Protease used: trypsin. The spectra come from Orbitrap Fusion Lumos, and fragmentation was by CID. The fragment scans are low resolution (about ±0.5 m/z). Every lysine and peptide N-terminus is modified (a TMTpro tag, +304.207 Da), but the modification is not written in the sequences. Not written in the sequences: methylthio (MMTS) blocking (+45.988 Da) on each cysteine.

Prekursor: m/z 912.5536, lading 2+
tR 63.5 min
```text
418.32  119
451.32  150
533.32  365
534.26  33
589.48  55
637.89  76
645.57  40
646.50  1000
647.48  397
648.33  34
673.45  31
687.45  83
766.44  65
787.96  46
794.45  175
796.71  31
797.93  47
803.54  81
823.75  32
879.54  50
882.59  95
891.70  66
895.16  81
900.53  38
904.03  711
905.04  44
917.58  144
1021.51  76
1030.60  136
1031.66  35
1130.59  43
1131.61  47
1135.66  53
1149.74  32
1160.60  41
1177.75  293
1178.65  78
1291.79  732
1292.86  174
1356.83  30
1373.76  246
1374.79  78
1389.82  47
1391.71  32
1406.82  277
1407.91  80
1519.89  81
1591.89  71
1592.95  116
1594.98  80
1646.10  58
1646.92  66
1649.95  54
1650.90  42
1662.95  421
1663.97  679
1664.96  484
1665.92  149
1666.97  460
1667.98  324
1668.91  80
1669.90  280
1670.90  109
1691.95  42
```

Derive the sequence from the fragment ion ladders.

Neutral mass 1823.093 Da (precursor m/z 912.5536, 2+).

y ladder, starting at 19.018 for water plus a proton, read from the C-terminus:
y1 451.32: +432.30 = K(+304.21)
y(n) 803.54: +352.22 = a stretch that the mass alone does not identify
y(n) 917.58: +114.04 = N
y(n) 1030.60: +113.02 = L/I
y(n) 1177.75: +147.15 = F
y(n) 1291.79: +114.04 = N
y(n) 1406.82: +115.03 = D
Interval from the last y ion to the full peptide (MH+): 417.28 = L/I with the terminal +304.21

b series, N-terminal end first, starting from the mass of a proton (1.007):
b1 418.32: +417.31 = L/I with the terminal +304.21
b2 533.32: +115.00 = D
b4 794.45: +261.13 = possibly F + N, or M(+15.99) + N (order not shown)
b6 1021.51: +227.06 = possibly A + R, or L/I + N, or Q + V (order not shown)
b(n) 1373.76: +352.25 = a stretch that the mass alone does not identify
The whole peptide (MH+ - H2O) lies 432.33 above the last b ion, matching K(+304.21)

That gives LDNFLN<gap 352.25>K; these steps do not settle the rest. Mass does not tell L from I, so L stands for either.

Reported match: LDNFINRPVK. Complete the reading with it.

RPV accounts for the 352.25 gap (calc. 352.222).
The peptide's calculated mass is 1823.091 Da.

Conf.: 0.99
Assigned peaks:
  451.32 y1
  803.54 y4
  917.58 y5
  1030.60 y6
  1177.75 y7
  1291.79 y8
  646.50 y8^2
  1406.82 y9
  418.32 b1
  533.32 b2
  794.45 b4
  1021.51 b6
  1373.76 b9
  687.45 b9^2
  900.53 y5-17
  1389.82 y9-17
  1160.60 b7-17
  1356.83 b9-17
  766.44 a4
  879.54 a5
  1149.74 a7
  904.03 precursor-18^2
  534.26 b2 isotope
  1031.66 y6 isotope
  1178.65 y7 isotope
  1292.86 y8 isotope
  1374.79 b9 isotope
  1407.91 y9 isotope